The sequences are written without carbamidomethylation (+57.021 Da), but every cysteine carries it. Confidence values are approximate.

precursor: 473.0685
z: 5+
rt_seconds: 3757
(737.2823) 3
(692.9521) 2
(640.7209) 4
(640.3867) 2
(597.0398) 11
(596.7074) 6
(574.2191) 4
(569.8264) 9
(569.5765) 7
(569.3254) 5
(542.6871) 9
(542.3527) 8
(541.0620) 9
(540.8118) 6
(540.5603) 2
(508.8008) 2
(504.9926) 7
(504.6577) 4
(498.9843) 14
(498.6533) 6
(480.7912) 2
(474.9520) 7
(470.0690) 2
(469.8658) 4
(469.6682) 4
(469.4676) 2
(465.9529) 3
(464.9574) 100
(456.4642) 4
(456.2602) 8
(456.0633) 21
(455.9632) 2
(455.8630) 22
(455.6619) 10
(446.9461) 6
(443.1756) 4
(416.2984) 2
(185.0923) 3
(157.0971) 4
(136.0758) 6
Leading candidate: SPEEMYIQQKVRVLLMLRK (0.90)
Elemental formula: C105H181N29O28S2; Mass error: -0.5 ppm; Matched intensity: 41%; From protein: Beta-catenin-interacting protein 1 (CTNNBIP1, Q9NSA3); Residues: 10-28; Taxon: Homo sapiens; Order taken from the database: Q8-M16, L17-K19
Fragment matches:
| m/z | ion |
|---|---|
| 455.8630 | y18⁵⁺ M+1 |
| 456.0633 | y18⁵⁺ M+2 |
| 597.0398 | y14³⁺ M+1 |
| 455.6619 | y18⁵⁺ |
| 542.6871 | y13³⁺ M+1 |
| 456.2602 | y18⁵⁺ M+3 |
| 542.3527 | y13³⁺ |
| 596.7074 | y14³⁺ |
| 136.0758 | imm(Y) |
| 157.0971 | a2 |
| 469.8658 | prec-NH3⁵⁺ M+1 |
| 469.6682 | prec-NH3⁵⁺ |
| 443.1756 | b4 |
| 574.2191 | b5 |
| 504.6577 | y12³⁺ |
| 737.2823 | b6 |
| 185.0923 | b2 |
| 469.4676 | prec-H2O⁵⁺ |
| 416.2984 | y3 |
| 640.3867 | y15³⁺ |
| 470.0690 | prec-NH3⁵⁺ M+2 |

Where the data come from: The sample material stems from Homo sapiens. The peptides result from digestion with trypsin. Fragmentation technique: HCD.